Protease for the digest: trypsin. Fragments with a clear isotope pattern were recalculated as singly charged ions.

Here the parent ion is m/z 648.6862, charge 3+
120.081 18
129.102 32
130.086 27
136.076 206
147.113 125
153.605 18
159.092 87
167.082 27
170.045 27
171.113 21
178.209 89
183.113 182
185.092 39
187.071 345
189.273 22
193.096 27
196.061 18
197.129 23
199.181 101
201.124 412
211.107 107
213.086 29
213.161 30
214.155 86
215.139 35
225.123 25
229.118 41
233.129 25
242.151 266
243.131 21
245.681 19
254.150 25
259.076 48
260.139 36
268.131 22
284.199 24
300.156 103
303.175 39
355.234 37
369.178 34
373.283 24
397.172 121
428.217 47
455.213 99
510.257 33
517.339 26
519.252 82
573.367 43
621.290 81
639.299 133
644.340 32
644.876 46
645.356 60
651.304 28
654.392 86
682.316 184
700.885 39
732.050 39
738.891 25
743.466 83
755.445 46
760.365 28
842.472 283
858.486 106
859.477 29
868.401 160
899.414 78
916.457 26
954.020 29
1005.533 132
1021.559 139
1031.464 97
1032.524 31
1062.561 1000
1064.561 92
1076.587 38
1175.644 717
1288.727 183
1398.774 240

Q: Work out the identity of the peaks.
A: 147.11 = y1 +K, 517.34 = y5, 654.39 = y6 +H, 755.45 = y7 +T, 842.47 = y8 +S, 1005.53 = y9 +Y, 1062.56 = y10 +G, 1175.64 = y11 +L, 1288.73 = y12 +I, 644.88 = y12++, 858.49 = y16++, 229.12 = b2 +EV, 129.10 = y1-H2O, 130.09 = y1-NH3, 1398.77 = y13-H2O, 211.11 = b2-H2O, 268.13 = b3-H2O, 397.17 = b4-H2O, 510.26 = b5-H2O, 639.30 = b6-NH3, 201.12 = a2, 171.11 = internal LG, 187.07 = internal GE, 197.13 = internal TL-H2O, 214.16 = internal LQ-CO, 215.14 = internal TL, 242.15 = internal LQ, 284.20 = internal ILG, 300.16 = internal GEL, 355.23 = internal LQI, 428.22 = internal GELQ, 136.08 = Y immonium

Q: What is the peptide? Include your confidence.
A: {"EVGELQILGYSTHTLGVK": 0.99}

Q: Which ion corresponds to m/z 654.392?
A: That peak, m/z 654.392, is y6: the last 6 residues (HTLGVK), charge 1+.